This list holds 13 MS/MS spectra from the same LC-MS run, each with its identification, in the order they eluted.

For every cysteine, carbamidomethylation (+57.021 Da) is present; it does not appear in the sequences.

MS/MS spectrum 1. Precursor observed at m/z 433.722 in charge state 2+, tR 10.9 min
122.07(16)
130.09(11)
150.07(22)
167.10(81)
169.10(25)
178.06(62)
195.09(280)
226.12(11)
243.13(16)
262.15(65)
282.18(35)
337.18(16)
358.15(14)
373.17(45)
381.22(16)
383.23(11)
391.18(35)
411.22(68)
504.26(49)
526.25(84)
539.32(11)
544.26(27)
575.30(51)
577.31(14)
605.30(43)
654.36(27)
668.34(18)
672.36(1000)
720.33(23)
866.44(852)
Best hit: GHPALEDK
Assignment confidence: near certain, 99%
Mods: none
Explained intensity: 54%
Peak identities: y1-NH3 at 130.09; b2 at 195.09; internal LE at 243.13; y3-H2O at 373.17; y3 at 391.18; internal PALE at 411.22; y4 at 504.26; y5 at 575.30; b6 at 605.30; y6 at 672.36; b7 at 720.33

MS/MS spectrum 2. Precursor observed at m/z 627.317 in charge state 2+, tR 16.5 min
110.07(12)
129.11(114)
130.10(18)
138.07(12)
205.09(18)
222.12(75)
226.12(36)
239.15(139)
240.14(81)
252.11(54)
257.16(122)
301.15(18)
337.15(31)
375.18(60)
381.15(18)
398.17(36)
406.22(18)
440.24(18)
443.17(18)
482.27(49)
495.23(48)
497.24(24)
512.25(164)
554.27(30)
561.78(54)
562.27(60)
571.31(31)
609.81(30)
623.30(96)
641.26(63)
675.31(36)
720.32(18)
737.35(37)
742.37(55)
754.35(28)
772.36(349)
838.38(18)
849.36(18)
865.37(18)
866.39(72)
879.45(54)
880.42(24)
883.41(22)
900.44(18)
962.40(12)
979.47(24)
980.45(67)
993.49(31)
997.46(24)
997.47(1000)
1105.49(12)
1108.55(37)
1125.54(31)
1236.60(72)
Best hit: KQPQPYHNEL
Assignment confidence: near certain, 99%
Mods: none
Explained intensity: 68%
Peak identities: immonium H at 110.07; b2-H2O at 239.15; internal HN at 252.11; b2 at 257.16; y3 at 375.18; internal HNE at 381.15; b4 at 482.27; y4-NH3 at 495.23; b8(2+) at 497.24; y4 at 512.25; y9-H2O(2+) at 554.27; internal PQPYH at 623.30; y5 at 675.31; y6-H2O at 754.35; y6 at 772.36; b7 at 879.45; y7 at 900.44; y8-H2O at 979.47; y8-NH3 at 980.45; b8 at 993.49; y8 at 997.47; b9-NH3 at 1105.49; y9 at 1125.54

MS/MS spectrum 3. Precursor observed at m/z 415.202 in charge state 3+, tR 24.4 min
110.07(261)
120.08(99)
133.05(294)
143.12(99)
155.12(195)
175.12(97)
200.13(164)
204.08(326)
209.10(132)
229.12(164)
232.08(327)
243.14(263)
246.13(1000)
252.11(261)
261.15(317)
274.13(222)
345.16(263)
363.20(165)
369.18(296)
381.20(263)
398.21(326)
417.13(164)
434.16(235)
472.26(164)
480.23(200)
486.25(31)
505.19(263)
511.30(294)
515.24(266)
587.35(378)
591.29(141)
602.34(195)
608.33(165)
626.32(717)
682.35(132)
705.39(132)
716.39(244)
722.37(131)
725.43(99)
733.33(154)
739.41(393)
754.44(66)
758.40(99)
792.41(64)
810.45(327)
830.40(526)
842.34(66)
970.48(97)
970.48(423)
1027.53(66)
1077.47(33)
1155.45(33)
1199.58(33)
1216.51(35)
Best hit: CLCAIDIHNK
Assignment confidence: near certain, 99%
Mods: only the fixed ones
Explained intensity: 43%
Peak identities: immonium H at 110.07; y2-H2O at 243.14; a2 at 246.13; y2 at 261.15; b2 at 274.13; internal LCA at 345.16; y3 at 398.21; b3 at 434.16; b4 at 505.19; y4 at 511.30; y5 at 626.32; y6-NH3 at 722.37; y6 at 739.41; y7 at 810.45; y8 at 970.48

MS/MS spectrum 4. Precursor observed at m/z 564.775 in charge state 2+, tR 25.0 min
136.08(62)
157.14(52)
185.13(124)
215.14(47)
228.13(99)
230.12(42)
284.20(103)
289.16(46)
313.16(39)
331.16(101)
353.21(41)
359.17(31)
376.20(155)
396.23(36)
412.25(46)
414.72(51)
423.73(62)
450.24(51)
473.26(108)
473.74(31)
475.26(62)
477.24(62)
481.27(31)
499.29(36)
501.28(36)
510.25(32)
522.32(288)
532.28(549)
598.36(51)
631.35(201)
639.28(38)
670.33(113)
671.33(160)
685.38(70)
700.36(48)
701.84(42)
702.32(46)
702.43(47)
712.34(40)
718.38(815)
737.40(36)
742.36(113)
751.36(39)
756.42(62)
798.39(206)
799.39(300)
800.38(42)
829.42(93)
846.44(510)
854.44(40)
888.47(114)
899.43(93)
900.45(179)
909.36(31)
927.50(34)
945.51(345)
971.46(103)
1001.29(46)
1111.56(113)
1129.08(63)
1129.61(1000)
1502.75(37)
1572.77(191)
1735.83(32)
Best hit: GTATGAGYFQR
Assignment confidence: very likely, 90%
Mods: none
Explained intensity: 9%
Peak identities: immonium Y at 136.08; b3 at 230.12; b4 at 331.16; y3 at 450.24; y9-NH3(2+) at 477.24; y5 at 670.33; y7 at 798.39; y8 at 899.43

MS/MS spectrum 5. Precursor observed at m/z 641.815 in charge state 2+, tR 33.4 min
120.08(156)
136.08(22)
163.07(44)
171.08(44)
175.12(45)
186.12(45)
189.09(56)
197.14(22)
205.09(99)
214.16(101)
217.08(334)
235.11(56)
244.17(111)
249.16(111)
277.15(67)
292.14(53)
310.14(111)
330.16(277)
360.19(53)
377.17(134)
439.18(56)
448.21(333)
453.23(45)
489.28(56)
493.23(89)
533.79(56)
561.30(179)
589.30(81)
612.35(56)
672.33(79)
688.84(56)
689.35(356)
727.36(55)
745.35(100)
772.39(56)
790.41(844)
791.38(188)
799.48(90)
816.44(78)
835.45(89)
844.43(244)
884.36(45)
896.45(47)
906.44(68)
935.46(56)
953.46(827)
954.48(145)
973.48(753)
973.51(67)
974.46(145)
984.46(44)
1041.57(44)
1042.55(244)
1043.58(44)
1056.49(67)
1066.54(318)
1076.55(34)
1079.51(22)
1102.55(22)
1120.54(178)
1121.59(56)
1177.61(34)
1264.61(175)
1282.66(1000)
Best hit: SELYTQIASDR
Assignment confidence: near certain, 99%
Mods: none
Explained intensity: 46%
Peak identities: immonium Y at 136.08; y1 at 175.12; a2 at 189.09; b2 at 217.08; internal LY-CO at 249.16; internal LY at 277.15; b3 at 330.16; y3 at 377.17; y4 at 448.21; b4 at 493.23; y9(2+) at 533.79; y5 at 561.30; y10-H2O(2+) at 589.30; y6-NH3 at 672.33; y6 at 689.35; y7-H2O at 772.39; y7 at 790.41; b8 at 906.44; y8-H2O at 935.46; y8 at 953.46; y9 at 1066.54

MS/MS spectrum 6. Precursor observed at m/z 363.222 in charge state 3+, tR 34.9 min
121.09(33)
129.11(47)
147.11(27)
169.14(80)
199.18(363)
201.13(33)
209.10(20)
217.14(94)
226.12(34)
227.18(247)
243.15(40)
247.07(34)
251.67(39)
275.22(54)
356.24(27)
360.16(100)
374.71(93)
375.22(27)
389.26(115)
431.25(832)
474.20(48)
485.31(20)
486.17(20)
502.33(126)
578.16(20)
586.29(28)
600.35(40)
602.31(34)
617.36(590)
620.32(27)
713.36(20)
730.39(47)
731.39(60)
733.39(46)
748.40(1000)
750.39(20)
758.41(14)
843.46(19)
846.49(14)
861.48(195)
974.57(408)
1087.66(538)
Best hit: ILLMDLNKK
Assignment confidence: near certain, 99%
Mods: none
Explained intensity: 88%
Peak identities: y1 at 147.11; a2 at 199.18; b2 at 227.18; y4-NH3(2+) at 243.15; internal MD at 247.07; y4(2+) at 251.67; internal LMD at 360.16; y6(2+) at 374.71; y3 at 389.26; y7(2+) at 431.25; internal MDLN at 474.20; y4-NH3 at 485.31; y4 at 502.33; y5-NH3 at 600.35; y5 at 617.36; y6-H2O at 730.39; y6-NH3 at 731.39; y6 at 748.40; y7-H2O at 843.46; y7 at 861.48; y8 at 974.57; precursor at 1087.66

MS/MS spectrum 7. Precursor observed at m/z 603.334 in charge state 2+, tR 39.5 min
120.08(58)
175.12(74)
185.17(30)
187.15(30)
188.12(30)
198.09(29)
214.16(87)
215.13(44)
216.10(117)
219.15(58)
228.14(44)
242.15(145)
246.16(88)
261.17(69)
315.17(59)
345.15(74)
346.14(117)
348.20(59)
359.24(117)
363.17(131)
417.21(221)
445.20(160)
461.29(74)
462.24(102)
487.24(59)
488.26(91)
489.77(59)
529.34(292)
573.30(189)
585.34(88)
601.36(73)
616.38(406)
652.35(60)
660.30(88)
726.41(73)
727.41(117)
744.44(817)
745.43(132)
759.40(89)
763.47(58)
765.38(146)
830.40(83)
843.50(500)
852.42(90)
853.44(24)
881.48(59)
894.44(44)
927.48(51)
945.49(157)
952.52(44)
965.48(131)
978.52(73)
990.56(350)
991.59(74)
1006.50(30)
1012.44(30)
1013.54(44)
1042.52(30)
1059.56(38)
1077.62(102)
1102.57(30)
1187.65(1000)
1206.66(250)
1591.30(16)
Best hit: QSFVQSGLLAR
Assignment confidence: near certain, 99%
Mods: none
Explained intensity: 49%
Peak identities: immonium F at 120.08; y1 at 175.12; b2-H2O at 198.09; b2 at 216.10; internal VQ at 228.14; y2 at 246.16; internal VQS at 315.17; b3-H2O at 345.15; b3-NH3 at 346.14; y3 at 359.24; b3 at 363.17; b4-NH3 at 445.20; b4 at 462.24; y5 at 529.34; y6 at 616.38; b6-NH3 at 660.30; y7-NH3 at 727.41; y7 at 744.44; b8-NH3 at 830.40; y8 at 843.50; y9 at 990.56; b10-H2O at 1013.54; y10 at 1077.62

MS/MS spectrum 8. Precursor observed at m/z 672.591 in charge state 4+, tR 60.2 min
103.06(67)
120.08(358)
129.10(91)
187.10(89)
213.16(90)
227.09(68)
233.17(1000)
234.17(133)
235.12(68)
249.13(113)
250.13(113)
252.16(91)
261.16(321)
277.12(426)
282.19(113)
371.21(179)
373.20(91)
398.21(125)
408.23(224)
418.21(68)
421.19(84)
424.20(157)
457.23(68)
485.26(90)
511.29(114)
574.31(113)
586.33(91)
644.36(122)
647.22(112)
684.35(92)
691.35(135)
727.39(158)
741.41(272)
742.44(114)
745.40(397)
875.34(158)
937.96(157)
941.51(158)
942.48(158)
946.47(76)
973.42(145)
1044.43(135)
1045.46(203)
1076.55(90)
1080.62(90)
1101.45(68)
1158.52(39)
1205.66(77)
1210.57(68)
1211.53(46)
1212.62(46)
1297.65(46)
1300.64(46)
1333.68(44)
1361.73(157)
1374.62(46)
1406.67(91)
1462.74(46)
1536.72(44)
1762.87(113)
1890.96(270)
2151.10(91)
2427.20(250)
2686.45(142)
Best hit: FIFEFIQNADTYKEPVPHLHEL
Assignment confidence: near certain, 99%
Mods: none
Explained intensity: 40%
Peak identities: a2 at 233.17; b2 at 261.16; y6(2+) at 373.20; y3 at 398.21; b3 at 408.23; y4 at 511.29; b5 at 684.35; y6-H2O at 727.39; y6 at 745.40; y8 at 941.51; y11 at 1361.73; y12 at 1462.74; y15 at 1762.87; y16 at 1890.96; y18 at 2151.10; b20 at 2427.20

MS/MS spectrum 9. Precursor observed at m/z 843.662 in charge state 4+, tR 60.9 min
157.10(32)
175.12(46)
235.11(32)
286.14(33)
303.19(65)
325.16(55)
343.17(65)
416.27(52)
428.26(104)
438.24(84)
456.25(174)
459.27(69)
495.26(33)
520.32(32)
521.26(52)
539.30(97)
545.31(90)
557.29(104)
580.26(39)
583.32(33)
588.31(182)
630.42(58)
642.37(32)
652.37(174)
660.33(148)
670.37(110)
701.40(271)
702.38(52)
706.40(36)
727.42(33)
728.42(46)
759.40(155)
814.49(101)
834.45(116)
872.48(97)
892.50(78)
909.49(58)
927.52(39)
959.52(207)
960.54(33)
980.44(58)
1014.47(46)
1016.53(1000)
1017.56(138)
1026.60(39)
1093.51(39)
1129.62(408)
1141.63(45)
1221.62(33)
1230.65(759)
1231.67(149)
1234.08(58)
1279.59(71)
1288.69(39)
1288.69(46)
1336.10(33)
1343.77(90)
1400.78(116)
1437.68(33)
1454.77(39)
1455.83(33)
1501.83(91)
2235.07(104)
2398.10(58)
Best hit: HLGIVGECNIQFALHPTSMEYCIIEVNAR
Assignment confidence: very likely, 90%
Mods: only the fixed ones
Explained intensity: 17%
Peak identities: y5-NH3(2+) at 286.14; y3-NH3 at 343.17; y4 at 459.27; b5 at 520.32; y5 at 588.31; y6 at 701.40; b7 at 706.40; y7 at 814.49; b9 at 980.44; b11 at 1221.62; b22(2+) at 1279.59; b23(2+) at 1336.10; b20 at 2235.07; b21 at 2398.10

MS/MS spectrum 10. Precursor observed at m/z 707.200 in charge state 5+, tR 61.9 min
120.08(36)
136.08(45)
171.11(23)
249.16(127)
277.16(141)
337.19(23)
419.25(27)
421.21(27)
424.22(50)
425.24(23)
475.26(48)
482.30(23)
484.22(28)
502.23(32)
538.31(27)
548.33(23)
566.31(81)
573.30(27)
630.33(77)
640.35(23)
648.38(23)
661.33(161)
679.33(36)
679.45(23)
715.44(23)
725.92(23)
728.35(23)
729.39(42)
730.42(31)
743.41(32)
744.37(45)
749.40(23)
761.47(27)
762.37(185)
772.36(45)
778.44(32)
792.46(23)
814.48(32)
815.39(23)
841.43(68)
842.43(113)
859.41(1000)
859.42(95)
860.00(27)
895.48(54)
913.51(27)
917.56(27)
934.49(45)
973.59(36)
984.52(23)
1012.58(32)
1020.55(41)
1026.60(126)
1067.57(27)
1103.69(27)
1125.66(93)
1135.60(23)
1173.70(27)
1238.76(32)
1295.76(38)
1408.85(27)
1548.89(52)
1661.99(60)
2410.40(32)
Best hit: YIFPAHLPKPTLAVIGLIKPLGSM[Oxidation]VPTGETQAR
Assignment confidence: very likely, 90%
Mods: oxidation on M24
Explained intensity: 33%
Peak identities: immonium Y at 136.08; a2 at 249.16; b2 at 277.16; y8-H2O(2+) at 421.21; b3 at 424.22; y4 at 475.26; y6 at 661.33; y7-H2O at 744.37; y7 at 762.37; y8-H2O at 841.43; y16-NH3(2+) at 842.43; y8 at 859.42; b16(2+) at 860.00; b14 at 1548.89; b15 at 1661.99; b23-NH3 at 2410.40

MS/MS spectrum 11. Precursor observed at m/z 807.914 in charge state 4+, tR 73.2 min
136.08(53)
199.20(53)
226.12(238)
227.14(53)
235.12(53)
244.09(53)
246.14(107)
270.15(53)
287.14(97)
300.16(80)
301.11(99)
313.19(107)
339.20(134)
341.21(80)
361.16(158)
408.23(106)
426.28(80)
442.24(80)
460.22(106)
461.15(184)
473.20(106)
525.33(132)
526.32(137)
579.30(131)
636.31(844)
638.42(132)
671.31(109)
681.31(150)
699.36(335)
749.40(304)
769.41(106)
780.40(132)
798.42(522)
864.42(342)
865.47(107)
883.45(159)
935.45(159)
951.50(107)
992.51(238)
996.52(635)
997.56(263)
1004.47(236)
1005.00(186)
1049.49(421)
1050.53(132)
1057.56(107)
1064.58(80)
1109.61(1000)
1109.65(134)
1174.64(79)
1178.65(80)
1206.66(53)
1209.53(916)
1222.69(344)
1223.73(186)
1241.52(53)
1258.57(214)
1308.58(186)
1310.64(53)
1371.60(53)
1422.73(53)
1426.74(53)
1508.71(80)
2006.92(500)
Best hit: IIAQVLEDNLLPGAICSLVCGGADIGTTMAR
Assignment confidence: very likely, 90%
Mods: only the fixed ones
Explained intensity: 54%
Peak identities: internal GAD at 244.09; internal GGAD at 301.11; internal LPGA at 339.20; y4-H2O at 460.22; b5 at 525.33; y5 at 579.30; y6 at 636.31; b6 at 638.42; y7 at 749.40; y8 at 864.42; b8-NH3 at 865.47; y9 at 935.45; b9 at 996.52; y11 at 1049.49; b10 at 1109.61; y12 at 1209.53; b11 at 1222.69; y13 at 1308.58; y15 at 1508.71; y20 at 2006.92

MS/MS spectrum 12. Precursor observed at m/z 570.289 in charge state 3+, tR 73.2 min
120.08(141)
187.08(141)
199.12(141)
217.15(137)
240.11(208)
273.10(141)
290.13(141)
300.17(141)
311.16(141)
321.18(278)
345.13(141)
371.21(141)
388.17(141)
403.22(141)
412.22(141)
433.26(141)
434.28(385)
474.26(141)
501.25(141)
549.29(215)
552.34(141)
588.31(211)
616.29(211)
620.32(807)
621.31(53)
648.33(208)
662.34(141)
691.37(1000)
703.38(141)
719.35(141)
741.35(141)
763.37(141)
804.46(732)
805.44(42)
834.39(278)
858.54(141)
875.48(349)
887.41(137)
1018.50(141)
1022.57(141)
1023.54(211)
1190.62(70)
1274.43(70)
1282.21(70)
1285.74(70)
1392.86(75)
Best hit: DAMLNAAFALAADISSK
Assignment confidence: very likely, 90%
Mods: none
Explained intensity: 50%
Peak identities: immonium F at 120.08; b2 at 187.08; y3 at 321.18; y5 at 549.29; b6 at 616.29; y6 at 620.32; y7 at 691.37; y8 at 804.46; b8 at 834.39; y9 at 875.48; b9-H2O at 887.41; b10 at 1018.50; y10 at 1022.57

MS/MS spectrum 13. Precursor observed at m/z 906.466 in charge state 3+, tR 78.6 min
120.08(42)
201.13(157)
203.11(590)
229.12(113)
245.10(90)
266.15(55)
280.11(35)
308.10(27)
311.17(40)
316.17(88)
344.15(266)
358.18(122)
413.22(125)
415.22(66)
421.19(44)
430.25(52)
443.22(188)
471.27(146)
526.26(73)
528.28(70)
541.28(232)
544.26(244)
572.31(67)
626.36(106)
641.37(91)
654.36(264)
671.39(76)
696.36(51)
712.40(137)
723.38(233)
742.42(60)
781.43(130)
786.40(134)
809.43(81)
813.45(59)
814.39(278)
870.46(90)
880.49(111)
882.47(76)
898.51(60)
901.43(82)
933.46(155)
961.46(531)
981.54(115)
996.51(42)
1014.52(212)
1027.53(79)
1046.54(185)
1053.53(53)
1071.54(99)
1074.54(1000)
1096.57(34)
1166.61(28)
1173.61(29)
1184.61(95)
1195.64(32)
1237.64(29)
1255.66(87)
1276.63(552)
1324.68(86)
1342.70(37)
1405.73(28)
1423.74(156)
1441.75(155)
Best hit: DIDVTPM[Oxidation]LIGLASVPPAFQLCFIPS
Assignment confidence: very likely, 90%
Mods: oxidation on M7
Explained intensity: 46%
Peak identities: immonium F at 120.08; y2 at 203.11; b2 at 229.12; internal PPA at 266.15; b3 at 344.15; internal PPAF at 413.22; internal LCF at 421.19; internal PM[Oxidation]LI at 471.27; b5-H2O at 526.26; internal PM[Oxidation]LIG at 528.28; internal PPAFQ at 541.28; b5 at 544.26; internal PM[Oxidation]LIGL at 641.37; internal PPAFQL at 654.36; b8 at 901.43; b9-H2O at 996.51; b9 at 1014.52; b10-H2O at 1053.53; b10 at 1071.54; b11-H2O at 1166.61; b11 at 1184.61; b12-H2O at 1237.64; b12 at 1255.66; y11 at 1276.63; b13-H2O at 1324.68; b13 at 1342.70; b14-H2O at 1423.74; b14 at 1441.75

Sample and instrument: Digest: trypsin.